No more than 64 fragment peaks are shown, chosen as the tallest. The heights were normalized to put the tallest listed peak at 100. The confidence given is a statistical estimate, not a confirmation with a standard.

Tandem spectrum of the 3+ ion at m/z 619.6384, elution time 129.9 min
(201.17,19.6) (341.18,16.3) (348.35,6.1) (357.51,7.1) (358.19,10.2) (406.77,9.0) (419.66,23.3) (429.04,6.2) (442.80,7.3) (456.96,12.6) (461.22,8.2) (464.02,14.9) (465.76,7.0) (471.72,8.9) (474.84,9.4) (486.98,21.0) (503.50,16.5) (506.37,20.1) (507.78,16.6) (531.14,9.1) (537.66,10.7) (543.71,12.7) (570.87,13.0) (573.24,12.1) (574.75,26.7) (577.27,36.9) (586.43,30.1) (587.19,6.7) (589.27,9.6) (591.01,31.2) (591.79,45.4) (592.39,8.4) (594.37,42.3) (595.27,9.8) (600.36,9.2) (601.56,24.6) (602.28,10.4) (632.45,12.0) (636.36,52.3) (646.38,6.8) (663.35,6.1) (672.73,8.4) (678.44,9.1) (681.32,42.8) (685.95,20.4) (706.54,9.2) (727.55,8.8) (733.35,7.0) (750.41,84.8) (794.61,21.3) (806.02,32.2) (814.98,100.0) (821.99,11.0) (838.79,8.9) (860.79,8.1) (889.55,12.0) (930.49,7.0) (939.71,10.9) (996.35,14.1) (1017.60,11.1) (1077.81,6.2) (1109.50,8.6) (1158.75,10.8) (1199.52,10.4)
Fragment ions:
* 594.37 = y5
* 681.32 = y6
* 794.61 = y7
* 996.35 = y9
* 636.36 = y11++
* 685.95 = y12++
* 750.41 = y13++
* 814.98 = y14++
* 358.19 = b3
* 586.43 = b5
* 733.35 = b6
* 474.84 = b8++
* 589.27 = b10++
* 632.45 = b11++
* 577.27 = y5-NH3
* 663.35 = y6-H2O
* 806.02 = y14-H2O++
* 930.49 = b8-H2O
* 465.76 = b8-H2O++
* 201.17 = a2
* 341.18 = y6++ or b3-NH3
* 595.27 = y5 isotope
Assignment: DLEEVFKSDLSGNFEK (confidence 99%)
Mods: none; Chemical formula: C82H125N19O30; Precursor error: +5.1 ppm; Explained intensity: 52%; Bond coverage: 10 of 15; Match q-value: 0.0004; Precursor neutral mass: 1855.893 Da

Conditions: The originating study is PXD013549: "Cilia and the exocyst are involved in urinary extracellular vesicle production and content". The sample is from Canis lupus familiaris. Experimental condition: strain: MDCK; material: extracellular vesicles from conditioned medium; medium: MEM with 5% exosome-depleted FBS; extract: ultracentrifugation pellet, tryptic digest. Proteolysis was carried out with trypsin. The instrument was LTQ Orbitrap Elite. Fragments were measured at unit resolution, so match them within 0.5 m/z.